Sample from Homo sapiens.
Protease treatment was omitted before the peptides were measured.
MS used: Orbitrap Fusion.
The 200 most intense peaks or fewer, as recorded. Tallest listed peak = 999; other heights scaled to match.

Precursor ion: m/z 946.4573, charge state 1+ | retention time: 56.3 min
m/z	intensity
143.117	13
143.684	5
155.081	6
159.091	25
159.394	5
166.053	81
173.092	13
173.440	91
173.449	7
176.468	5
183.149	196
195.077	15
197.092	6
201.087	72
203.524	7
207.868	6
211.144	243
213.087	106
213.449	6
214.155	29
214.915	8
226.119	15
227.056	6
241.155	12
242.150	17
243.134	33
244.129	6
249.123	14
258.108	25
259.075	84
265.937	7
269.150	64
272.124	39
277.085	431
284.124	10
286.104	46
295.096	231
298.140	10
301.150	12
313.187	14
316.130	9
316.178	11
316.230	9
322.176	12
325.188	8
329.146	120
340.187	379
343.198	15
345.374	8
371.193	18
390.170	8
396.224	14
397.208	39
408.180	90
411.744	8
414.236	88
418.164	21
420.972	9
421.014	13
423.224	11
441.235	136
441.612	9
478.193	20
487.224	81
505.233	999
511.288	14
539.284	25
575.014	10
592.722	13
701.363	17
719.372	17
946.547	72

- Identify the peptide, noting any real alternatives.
  AEAGIPLEM(+15.99)
Confidence: 99%

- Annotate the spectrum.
  505.233 (y4), 277.085 (y2-H2O), 340.187 (PLE internal), 211.144 (IP internal), 295.096 (y2), 183.149 (IP-CO internal), 441.235 (y4-CH4SO), 329.146 (b4), 408.180 (y3), 487.224 (y4-H2O), 166.053 (y1), 201.087 (b2), 272.124 (b3), 243.134 (LE internal), 258.108 (EAG internal), 539.284 (b6), 371.193 (EAGI internal), 242.150 (AGI internal), 511.288 (a6), 173.092 (a2), 301.150 (a4), 322.176 (PLE-H2O internal), 390.170 (y3-H2O), 244.129 (a3)

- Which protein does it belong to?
  Regulator of G-protein signaling 11 (RGS11, O94810), residues 419 to 427.

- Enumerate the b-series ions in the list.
  b2, b3, b4 and b6.

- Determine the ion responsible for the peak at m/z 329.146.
  mz=329.146; ion=b4; description=the first 4 residues (AEAG), charge 1+

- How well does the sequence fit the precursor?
  The calculated m/z comes out at 946.4550, for an error of +2.4 ppm.